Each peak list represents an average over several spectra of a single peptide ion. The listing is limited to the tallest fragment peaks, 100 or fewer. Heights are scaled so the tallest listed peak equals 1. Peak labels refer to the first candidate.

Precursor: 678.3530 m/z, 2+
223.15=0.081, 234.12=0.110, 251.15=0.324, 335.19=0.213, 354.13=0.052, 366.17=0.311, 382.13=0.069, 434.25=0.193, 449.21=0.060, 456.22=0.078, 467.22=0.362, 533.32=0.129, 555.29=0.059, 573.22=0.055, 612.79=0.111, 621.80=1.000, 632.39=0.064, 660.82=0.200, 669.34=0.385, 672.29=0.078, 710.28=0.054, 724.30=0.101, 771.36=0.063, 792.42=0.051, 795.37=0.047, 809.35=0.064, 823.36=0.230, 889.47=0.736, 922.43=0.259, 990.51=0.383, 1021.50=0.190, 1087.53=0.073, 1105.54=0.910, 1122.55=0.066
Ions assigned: 621.80 y11++, 1105.54 y10, 889.47 y8, 669.34 p-H2O++, 990.51 y9, 467.22 b4, 251.15 b2, 366.17 b3, 922.43 b8, 823.36 b7, 335.19 y3, 434.25 y4, 1021.50 b9, 533.32 y5, 612.79 y11-H2O++, 724.30 b6, 223.15 a2, 456.22 internal-PC[Carbamidomethyl]VV, 1087.53 y10-H2O, 1122.55 b10, 632.39 y6, 449.21 b4-H2O, 555.29 internal-PC[Carbamidomethyl]VVV, 354.13 internal-HDT, 792.42 y7, 795.37 a7
Putative IDs:
#1 LHDTPC[Carbamidomethyl]VVVTSK (confidence 0.99)
Formula: C58H98N16O19S
Order not shown by the fragments: S11-K12

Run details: organism=Zea mays. Fragmented by CID.